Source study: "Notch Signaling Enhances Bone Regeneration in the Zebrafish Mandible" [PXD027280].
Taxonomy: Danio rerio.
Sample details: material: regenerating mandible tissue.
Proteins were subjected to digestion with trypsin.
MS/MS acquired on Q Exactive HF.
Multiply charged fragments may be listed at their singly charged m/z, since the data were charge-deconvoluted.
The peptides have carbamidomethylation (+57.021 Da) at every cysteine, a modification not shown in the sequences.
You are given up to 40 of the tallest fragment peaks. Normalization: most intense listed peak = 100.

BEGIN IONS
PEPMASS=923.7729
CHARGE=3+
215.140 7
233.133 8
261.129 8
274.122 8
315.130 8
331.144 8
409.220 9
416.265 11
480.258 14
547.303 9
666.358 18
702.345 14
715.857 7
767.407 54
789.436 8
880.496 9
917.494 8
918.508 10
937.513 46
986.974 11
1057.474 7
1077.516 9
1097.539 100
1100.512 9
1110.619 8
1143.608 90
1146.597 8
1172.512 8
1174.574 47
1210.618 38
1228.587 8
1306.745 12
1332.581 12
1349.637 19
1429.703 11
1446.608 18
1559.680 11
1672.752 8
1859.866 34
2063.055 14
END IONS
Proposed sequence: ADQELCLYSHDNIICGITSVAFSR [fairly high]
Modified residues: only the fixed ones; Elemental formula: C118H185N33O40S2; Calculated mass: 2768.2898 Da; Mass error: +2.6 ppm; Bond coverage: 11 of 23; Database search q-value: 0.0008; Organism: Danio rerio; Measured neutral mass: 2768.297 Da; Residues whose order the peaks leave open: D2-Q3, E4-N12, S19-V20, F22-R24
Peak labels: y10 at 1097.54 | y7 at 767.41 | y9 at 937.51 | y11 at 1210.62 | y23++ at 1349.64 | y6 at 666.36 | b12 at 1446.61 | y4 at 480.26 | b13 at 1559.68 | y8 at 880.50 | y3 at 409.22 | int. LC at 274.12 | int. ICG at 331.14 | b14 at 1672.75 | b3 at 315.13 | int. IT at 215.14